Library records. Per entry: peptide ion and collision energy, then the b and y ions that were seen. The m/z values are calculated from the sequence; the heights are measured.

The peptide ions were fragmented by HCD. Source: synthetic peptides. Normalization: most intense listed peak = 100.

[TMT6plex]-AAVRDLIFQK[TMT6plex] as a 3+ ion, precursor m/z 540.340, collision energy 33
• 252.671;3 "y2++"
• 301.207;11 "b1+"
• 314.211;22 "b4++"
• 326.205;18 "y3++"
• 371.724;100 "b5++"
• 376.276;55 "y1+"
• 428.266;18 "b6++"
• 471.313;22 "b3+"
• 484.808;26 "b7++"
• 504.334;56 "y2+"
• 558.342;20 "b8++"
• 574.853;3 "y7++"
• 622.372;18 "b9++"
• 624.387;4 "y8++"
• 651.403;80 "y3+"
• 659.906;16 "y9++"
• 742.441;4 "b5+"
• 764.487;15 "y4+"
• 877.571;14 "y5+"
• 968.609;3 "b7+"
• 992.598;6 "y6+"
• 1243.736;2 "b9+"

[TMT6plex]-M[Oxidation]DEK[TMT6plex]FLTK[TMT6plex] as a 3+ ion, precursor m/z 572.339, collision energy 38
• 376.276;48 "y1+"
• 377.206;7 "b1+"
• 477.323;47 "y2+"
• 489.770;5 "b4++"
• 492.233;15 "b2+"
• 547.871;49 "y5++"
• 563.304;8 "b5++"
• 590.407;30 "y3+"
• 612.392;100 "y6++"
• 619.846;5 "b6++"
• 621.275;3 "b3+"
• 669.905;58 "y7++"
• 737.476;19 "y4+"

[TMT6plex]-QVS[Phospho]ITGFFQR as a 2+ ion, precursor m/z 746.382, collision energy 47
• 175.119;73 "y1+"
• 303.178;12 "y2+"
• 358.229;100 "b1+"
• 450.246;11 "y3+"
• 457.297;27 "b2+"
• 597.314;4 "y4+"
• 654.336;11 "y5+"
• 755.383;9 "y6+"
• 868.468;5 "y7+"

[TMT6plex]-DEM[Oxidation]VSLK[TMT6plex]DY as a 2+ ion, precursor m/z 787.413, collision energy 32
• 345.197;46 "b1+"
• 474.240;44 "b2+"
• 621.275;13 "b3+"
• 639.362;24 "b7++"
• 654.366;32 "y3+"
• 696.876;100 "b8++"
• 720.344;19 "b4+"
• 767.450;26 "y4+"
• 807.376;10 "b5+"
• 854.482;59 "y5+"
• 920.460;12 "b6+"
• 953.551;29 "y6+"
• 1100.586;10 "y7+"
• 1229.629;10 "y8+"

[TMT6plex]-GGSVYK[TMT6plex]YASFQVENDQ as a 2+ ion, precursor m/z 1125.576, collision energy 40
• 147.076;26 "y1+"
• 262.103;25 "y2+"
• 287.192;26 "b1+"
• 344.213;20 "b2+"
• 376.146;6 "y3+"
• 431.245;83 "b3+"
• 530.314;84 "b4+"
• 642.871;84 "b8++"
• 686.387;100 "b9++"
• 693.377;56 "b5+"
• 759.922;37 "b10++"
• 823.951;61 "b11++"
• 873.485;5 "b12++"
• 938.006;4 "b13++"
• 995.028;2 "b14++"
• 1050.635;24 "b6+"
• 1052.541;2 "b15++"
• 1213.698;16 "b7+"
• 1284.735;11 "b8+"
• 1371.767;7 "b9+"
• 1518.836;2 "b10+"
• 1646.894;2 "b11+"

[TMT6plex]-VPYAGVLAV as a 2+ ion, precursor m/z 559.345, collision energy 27
• 118.086;4 "y1+"
• 189.123;19 "y2+"
• 302.207;5 "y3+"
• 329.239;4 "b1+"
• 589.355;2 "b3+"
• 660.392;4 "b4+"
• 717.413;65 "b5+"
• 816.482;100 "b6+"
• 929.566;21 "b7+"
• 1000.603;3 "b8+"

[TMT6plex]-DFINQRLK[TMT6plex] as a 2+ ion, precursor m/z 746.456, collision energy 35
• 345.197;28 "b1+"
• 376.276;19 "y1+"
• 387.263;2 "y4++"
• 444.285;2 "y5++"
• 489.360;11 "y2+"
• 492.266;15 "b2+"
• 500.827;3 "y6++"
• 502.280;10 "b6++"
• 558.822;4 "b7++"
• 574.361;100 "y7++"
• 605.350;10 "b3+"
• 645.461;3 "y3+"
• 719.393;6 "b4+"
• 773.519;4 "y4+"
• 847.451;4 "b5+"
• 887.562;6 "y5+"
• 1000.646;5 "y6+"
• 1003.552;5 "b6+"
• 1116.636;2 "b7+"
• 1147.715;15 "y7+"

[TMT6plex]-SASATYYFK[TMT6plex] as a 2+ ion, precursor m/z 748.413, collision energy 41
• 317.202;35 "b1+"
• 376.276;100 "y1+"
• 388.239;22 "b2+"
• 475.271;33 "b3+"
• 523.344;44 "y2+"
• 546.308;38 "b4+"
• 647.356;66 "b5+"
• 686.407;38 "y3+"
• 810.419;50 "b6+"
• 849.471;7 "y4+"
• 950.518;19 "y5+"
• 973.483;21 "b7+"
• 1021.556;8 "y6+"

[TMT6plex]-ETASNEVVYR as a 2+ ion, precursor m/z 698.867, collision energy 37
• 175.119;50 "y1+"
• 338.182;11 "y2+"
• 359.213;28 "b1+"
• 437.251;7 "y3+"
• 460.260;13 "b2+"
• 531.298;19 "b3+"
• 536.319;25 "y4+"
• 618.330;15 "b4+"
• 665.362;5 "y5+"
• 732.373;36 "b5+"
• 779.405;5 "y6+"
• 861.415;100 "b6+"
• 866.437;13 "y7+"
• 937.474;17 "y8+"
• 960.484;47 "b7+"
• 1038.521;36 "y9+"
• 1059.552;19 "b8+"
• 1222.615;13 "b9+"

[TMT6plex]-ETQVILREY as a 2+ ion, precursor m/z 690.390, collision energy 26
• 182.081;8 "y1+"
• 311.124;7 "y2+"
• 359.213;33 "b1+"
• 460.260;10 "b2+"
• 467.225;13 "y3+"
• 535.332;100 "b7++"
• 580.309;11 "y4+"
• 588.319;19 "b3+"
• 687.387;61 "b4+"
• 693.393;14 "y5+"
• 792.461;9 "y6+"
• 800.472;55 "b5+"
• 913.556;32 "b6+"
• 920.520;16 "y7+"
• 1021.568;40 "y8+"
• 1069.657;9 "b7+"

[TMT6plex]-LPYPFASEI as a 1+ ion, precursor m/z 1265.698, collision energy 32
• 343.254;100 "b1+"
• 348.177;1 "y3+"
• 419.214;3 "y4+"
• 440.307;23 "b2+"
• 566.282;3 "y5+"
• 603.370;77 "b3+"
• 663.335;71 "y6+"
• 700.423;2 "b4+"
• 826.398;9 "y7+"
• 847.492;20 "b5+"
• 918.529;17 "b6+"
• 923.451;28 "y8+"
• 1005.561;8 "b7+"
• 1134.603;10 "b8+"